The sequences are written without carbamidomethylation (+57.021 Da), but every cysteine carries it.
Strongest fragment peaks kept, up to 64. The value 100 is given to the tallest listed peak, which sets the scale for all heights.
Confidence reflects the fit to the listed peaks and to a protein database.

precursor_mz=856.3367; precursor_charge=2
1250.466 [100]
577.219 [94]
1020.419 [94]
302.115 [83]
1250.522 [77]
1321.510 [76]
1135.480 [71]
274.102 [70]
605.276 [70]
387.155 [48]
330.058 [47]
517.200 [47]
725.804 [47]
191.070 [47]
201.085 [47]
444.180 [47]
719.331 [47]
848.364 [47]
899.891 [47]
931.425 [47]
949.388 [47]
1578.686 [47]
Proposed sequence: RDDFANETADDAEAGD
Certainty: secure
Other contenders: none in contention
Modified residues: none
Intensity explained: 64%
Bond coverage: 11 of 15
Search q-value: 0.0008
Protein: Small ribosomal subunit protein bS6 (rpsF, P0A4D1)
Order taken from the database: R1-D3, F4-A5, G15-D16
Matched peaks:
191.070	y2
387.155	b3
444.180	y5-H2O
517.200	b4-NH3
577.219	y6
605.276	b5
719.331	b6
725.804	b13^2+
848.364	b7
949.388	b8
1020.419	b9
1135.480	b10
1250.522	b11
1321.510	b12

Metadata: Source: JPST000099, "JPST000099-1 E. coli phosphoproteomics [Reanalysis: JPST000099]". Sample from Escherichia coli. Experimental condition: extract: phosphopeptide enrichment. The digest was prepared with trypsin. MS instrument: TripleTOF 5600.